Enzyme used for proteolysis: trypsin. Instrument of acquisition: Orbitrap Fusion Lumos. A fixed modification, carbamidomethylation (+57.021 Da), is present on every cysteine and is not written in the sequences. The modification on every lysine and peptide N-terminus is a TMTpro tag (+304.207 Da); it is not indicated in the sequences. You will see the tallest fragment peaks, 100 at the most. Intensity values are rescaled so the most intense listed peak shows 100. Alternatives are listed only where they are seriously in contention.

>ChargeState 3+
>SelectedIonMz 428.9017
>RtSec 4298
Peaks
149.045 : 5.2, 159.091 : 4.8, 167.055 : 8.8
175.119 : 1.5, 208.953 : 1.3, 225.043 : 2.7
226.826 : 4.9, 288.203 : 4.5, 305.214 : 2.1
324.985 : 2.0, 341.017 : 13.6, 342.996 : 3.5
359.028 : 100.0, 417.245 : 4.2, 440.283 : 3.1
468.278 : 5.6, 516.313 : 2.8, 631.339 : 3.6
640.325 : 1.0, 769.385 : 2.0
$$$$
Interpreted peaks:
ion	m/z
y1	175.119
y2	288.203
y3	417.245
y4	516.313
y5	631.339
b1	468.278
b3	769.385
a1	440.283
Imm-W	159.091
cleaved tag	305.214
Best match: YWDVELR, almost certain
Modifications: only the fixed ones
Formula: C54[13C]7H90N12[15N]2O16
Mass error: -0.2 ppm
Backbone bonds with an ion: 6 of 6
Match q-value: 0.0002
Precursor neutral mass: 1283.683 Da